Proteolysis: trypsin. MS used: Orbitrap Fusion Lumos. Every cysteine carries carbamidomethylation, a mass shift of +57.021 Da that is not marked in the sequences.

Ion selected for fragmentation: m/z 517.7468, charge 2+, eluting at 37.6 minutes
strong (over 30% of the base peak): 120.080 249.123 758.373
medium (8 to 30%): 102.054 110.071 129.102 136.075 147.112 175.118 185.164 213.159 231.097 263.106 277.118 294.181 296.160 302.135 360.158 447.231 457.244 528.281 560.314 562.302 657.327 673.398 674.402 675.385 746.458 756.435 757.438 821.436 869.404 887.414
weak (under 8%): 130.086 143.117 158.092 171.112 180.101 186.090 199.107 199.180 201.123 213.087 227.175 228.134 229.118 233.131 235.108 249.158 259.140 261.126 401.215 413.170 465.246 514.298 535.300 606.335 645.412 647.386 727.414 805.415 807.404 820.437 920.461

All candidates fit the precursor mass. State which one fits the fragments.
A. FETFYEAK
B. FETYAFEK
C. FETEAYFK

FETEAYFK, option C. b and y ions matched to peaks: 5 for A, 5 for B and 8 for C.

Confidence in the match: 99%
Assigned peaks:
102.054 → imm. E
120.080 → imm. F
129.102 → y1-H2O
130.086 → y1-NH3
136.075 → imm. Y
147.112 → y1
213.087 → ET-H2O internal
231.097 → ET internal
235.108 → AY internal
249.123 → a2
277.118 → b2
294.181 → y2
302.135 → TEA internal
360.158 → b3-H2O
457.244 → y3
528.281 → y4
657.327 → y5
758.373 → y6
869.404 → y7-H2O
887.414 → y7